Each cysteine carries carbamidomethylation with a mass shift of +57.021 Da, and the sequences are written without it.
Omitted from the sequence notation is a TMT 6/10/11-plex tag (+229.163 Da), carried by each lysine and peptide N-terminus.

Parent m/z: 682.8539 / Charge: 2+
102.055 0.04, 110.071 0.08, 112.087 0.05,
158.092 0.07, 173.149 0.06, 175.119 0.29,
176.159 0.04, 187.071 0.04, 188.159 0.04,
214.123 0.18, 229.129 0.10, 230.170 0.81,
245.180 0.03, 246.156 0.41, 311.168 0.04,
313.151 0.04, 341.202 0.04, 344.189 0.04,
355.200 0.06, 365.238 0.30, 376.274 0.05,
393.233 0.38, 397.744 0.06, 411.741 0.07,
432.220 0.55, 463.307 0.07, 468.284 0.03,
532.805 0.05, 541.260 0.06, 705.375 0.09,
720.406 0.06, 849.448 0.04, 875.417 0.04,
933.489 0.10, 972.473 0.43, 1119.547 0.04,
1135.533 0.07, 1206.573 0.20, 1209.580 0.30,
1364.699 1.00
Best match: YPSQLDGEAR
Confidence in the match: confident, 99%
Chemical formula: C56[13C]4H94N15[15N]O20
Calculated mass: 1363.6935 Da
Bonds covered: 6 of 9
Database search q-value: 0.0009
Taxon: Homo sapiens
Order taken from the database: S3-Q4, L5-D6, G7-E8
Peaks accounted for: 175.119 = y1 | 246.156 = y2 | 432.220 = y4 | 875.417 = y8 | 972.473 = y9 | 393.233 = b1 | 705.375 = b4 | 933.489 = b6 | 1119.547 = b8 | 158.092 = y1-NH3 | 229.129 = y2-NH3 | 365.238 = a1 | 1364.699 = precursor | 187.071 = int. GE | 313.151 = int. PSQ | 541.260 = int. PSQLD | 102.055 = immonium E | 112.087 = immonium R-NH3 | 230.170 = intact tag

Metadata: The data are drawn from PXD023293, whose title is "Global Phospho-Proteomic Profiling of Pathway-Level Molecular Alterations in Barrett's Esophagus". Sample from Homo sapiens. Recorded for this sample: material: esophageal biopsy; multiplexed: Barrett's esophagus, paired adjacent normal and non-Barrett's control biopsies. The protein sample was treated with trypsin for digestion. The instrument in this experiment was Q Exactive HF-X. These are deconvoluted peaks, so an ion of higher charge, the precursor included, can appear at its 1+ m/z.